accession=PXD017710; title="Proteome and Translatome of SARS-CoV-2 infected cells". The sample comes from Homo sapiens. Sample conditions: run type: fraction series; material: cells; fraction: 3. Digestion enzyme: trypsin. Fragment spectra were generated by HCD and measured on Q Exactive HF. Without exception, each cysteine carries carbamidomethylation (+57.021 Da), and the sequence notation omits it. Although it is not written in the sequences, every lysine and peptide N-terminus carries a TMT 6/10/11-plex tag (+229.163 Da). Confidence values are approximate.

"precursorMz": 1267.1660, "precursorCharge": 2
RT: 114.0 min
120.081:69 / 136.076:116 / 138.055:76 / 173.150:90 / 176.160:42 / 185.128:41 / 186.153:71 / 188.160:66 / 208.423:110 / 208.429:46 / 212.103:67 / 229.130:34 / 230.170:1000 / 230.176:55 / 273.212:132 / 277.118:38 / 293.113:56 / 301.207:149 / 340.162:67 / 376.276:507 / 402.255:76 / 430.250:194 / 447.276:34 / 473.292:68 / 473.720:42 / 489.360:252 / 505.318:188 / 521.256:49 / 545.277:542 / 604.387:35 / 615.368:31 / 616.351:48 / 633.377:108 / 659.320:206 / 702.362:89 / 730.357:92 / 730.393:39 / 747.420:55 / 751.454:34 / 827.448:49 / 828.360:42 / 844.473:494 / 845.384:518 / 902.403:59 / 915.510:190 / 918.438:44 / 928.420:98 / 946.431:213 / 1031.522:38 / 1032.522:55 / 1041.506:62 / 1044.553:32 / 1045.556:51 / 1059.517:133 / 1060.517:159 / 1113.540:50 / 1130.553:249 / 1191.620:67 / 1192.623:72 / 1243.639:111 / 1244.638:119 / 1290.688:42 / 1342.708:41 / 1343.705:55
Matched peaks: 376.276 y1 | 505.318 y2 | 633.377 y3 | 747.420 y4 | 844.473 y5 | 915.510 y6 | 1044.553 y7 | 1191.620 y8 | 1290.688 y9 | 301.207 b1 | 430.250 b2 | 545.277 b3 | 659.320 b4 | 730.357 b5 | 845.384 b6 | 946.431 b7 | 1059.517 b8 | 1130.553 b9 | 1243.639 b10 | 1342.708 b11 | 615.368 y3-H2O | 616.351 y3-NH3 | 730.393 y4-NH3 | 827.448 y5-NH3 | 828.360 b6-NH3 | 928.420 b7-H2O | 1041.506 b8-H2O | 273.212 a1 | 402.255 a2 | 702.362 a5 | 918.438 a7 | 1031.522 a8 | 185.128 internal LA | 212.103 internal PN | 277.118 internal FE | 340.162 internal PNQ | 120.081 immonium F | 230.170 whole tag | 1060.517 b8 13C | 1192.623 y8 13C | 1244.638 b10 13C | 1343.705 b11 13C
Interpretation: AEDNADTLALVFEAPNQEK, probability 99%
Theoretical neutral mass: 2532.3113 Da; Precursor mass error: +2.4 ppm; Matched intensity: 81%; Bonds covered: 18 of 18; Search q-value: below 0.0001; Protein match: Proliferating cell nuclear antigen (PCNA, P12004); Position in protein: 92-110; Species: Homo sapiens; Order not shown by the fragments: none